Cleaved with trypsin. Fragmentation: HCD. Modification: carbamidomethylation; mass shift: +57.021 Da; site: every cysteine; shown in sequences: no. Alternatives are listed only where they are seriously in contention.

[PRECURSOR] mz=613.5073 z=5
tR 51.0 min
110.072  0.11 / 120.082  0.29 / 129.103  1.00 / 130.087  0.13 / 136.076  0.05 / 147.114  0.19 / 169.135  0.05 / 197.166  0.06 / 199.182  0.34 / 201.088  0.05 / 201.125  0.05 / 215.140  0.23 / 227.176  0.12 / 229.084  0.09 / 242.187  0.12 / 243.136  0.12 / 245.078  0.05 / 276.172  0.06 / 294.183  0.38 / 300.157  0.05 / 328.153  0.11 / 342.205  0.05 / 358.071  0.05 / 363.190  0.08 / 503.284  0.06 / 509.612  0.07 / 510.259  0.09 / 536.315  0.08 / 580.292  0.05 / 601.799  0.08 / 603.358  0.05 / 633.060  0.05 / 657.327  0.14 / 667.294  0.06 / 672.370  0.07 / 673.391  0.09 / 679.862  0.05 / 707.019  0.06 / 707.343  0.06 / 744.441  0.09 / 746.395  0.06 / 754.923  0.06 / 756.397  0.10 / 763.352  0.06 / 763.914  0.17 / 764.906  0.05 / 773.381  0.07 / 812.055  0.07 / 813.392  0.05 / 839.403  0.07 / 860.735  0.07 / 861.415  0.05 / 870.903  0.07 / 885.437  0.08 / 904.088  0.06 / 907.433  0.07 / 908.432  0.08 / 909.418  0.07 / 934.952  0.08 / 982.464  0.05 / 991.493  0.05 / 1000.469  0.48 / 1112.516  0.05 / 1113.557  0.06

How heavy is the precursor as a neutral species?
Taking the proton mass 1.00728 off the m/z and then multiplying by 5 gives 3062.500 Da.

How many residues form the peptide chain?
24 residues.

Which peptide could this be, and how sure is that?
LKLEM(+15.99)DAQHIKDEFFHEREDLEFK
Match probability: 0.99

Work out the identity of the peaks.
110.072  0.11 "imm(H)" / 120.082  0.29 "imm(F)" / 129.103  1.00 "y1-H2O+" / 130.087  0.13 "y1-NH3+" / 136.076  0.05 "unknown" / 147.114  0.19 "y1+" / 169.135  0.05 "b3-H2O++" / 197.166  0.06 "unknown" / 199.182  0.34 "unknown" / 201.088  0.05 "unknown" / 201.125  0.05 "unknown" / 215.140  0.23 "unknown" / 227.176  0.12 "unknown" / 229.084  0.09 "unknown" / 242.187  0.12 "b2+" / 243.136  0.12 "unknown" / 245.078  0.05 "unknown" / 276.172  0.06 "y2-H2O+" / 294.183  0.38 "y2+" / 300.157  0.05 "unknown" / 328.153  0.11 "unknown" / 342.205  0.05 "unknown" / 358.071  0.05 "unknown" / 363.190  0.08 "unknown" / 503.284  0.06 "unknown" / 509.612  0.07 "unknown" / 510.259  0.09 "unknown" / 536.315  0.08 "y4+" / 580.292  0.05 "unknown" / 601.799  0.08 "y9++" / 603.358  0.05 "unknown" / 633.060  0.05 "unknown" / 657.327  0.14 "unknown" / 667.294  0.06 "unknown" / 672.370  0.07 "unknown" / 673.391  0.09 "unknown" / 679.862  0.05 "unknown" / 707.019  0.06 "y16+++" / 707.343  0.06 "unknown" / 744.441  0.09 "unknown" / 746.395  0.06 "unknown" / 754.923  0.06 "unknown" / 756.397  0.10 "unknown" / 763.352  0.06 "y6-NH3+" / 763.914  0.17 "unknown" / 764.906  0.05 "unknown" / 773.381  0.07 "y18+++" / 812.055  0.07 "unknown" / 813.392  0.05 "y12++" / 839.403  0.07 "unknown" / 860.735  0.07 "y20+++" / 861.415  0.05 "unknown" / 870.903  0.07 "y13++" / 885.437  0.08 "unknown" / 904.088  0.06 "unknown" / 907.433  0.07 "unknown" / 908.432  0.08 "unknown" / 909.418  0.07 "unknown" / 934.952  0.08 "y14++" / 982.464  0.05 "unknown" / 991.493  0.05 "y15++" / 1000.469  0.48 "unknown" / 1112.516  0.05 "unknown" / 1113.557  0.06 "unknown"

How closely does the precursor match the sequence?
Theory gives m/z 613.5034; the error is then +6.3 ppm.

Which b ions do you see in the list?
b2.